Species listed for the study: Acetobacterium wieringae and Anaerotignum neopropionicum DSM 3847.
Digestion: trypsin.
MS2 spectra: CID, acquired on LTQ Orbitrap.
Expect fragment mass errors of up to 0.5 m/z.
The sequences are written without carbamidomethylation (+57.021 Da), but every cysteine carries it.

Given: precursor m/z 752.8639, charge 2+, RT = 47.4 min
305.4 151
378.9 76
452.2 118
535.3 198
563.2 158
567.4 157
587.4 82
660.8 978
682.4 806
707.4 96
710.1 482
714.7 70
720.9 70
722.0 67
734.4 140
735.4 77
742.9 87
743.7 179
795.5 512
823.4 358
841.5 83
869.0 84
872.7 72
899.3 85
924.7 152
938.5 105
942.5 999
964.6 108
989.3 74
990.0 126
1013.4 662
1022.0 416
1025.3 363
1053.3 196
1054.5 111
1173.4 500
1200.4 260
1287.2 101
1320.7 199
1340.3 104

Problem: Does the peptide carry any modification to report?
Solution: The answer is no.

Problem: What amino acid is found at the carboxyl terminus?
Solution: K (lysine).

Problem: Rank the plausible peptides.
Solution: AIFCAFLDDFSAK - 0.99

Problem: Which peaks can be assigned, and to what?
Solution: [(942.5, "y8"), (660.8, "y11^2"), (682.4, "y6"), (1013.4, "y9"), (795.5, "y7"), (1173.4, "y10"), (710.1, "b6"), (823.4, "b7"), (1200.4, "b10"), (1320.7, "y11"), (535.3, "a5"), (1053.3, "b9"), (743.7, "precursor-H2O^2"), (563.2, "b5"), (567.4, "y5"), (305.4, "y3"), (452.2, "y4"), (1054.5, "b9 iso1"), (938.5, "b8"), (587.4, "y10^2")]

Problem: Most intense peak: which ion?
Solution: That's y8 at m/z 942.5, in other words the last 8 residues (FLDDFSAK), charge 1+.

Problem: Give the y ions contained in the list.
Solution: y3, y4, y5, y6, y7, y8, y9, y10 and y11.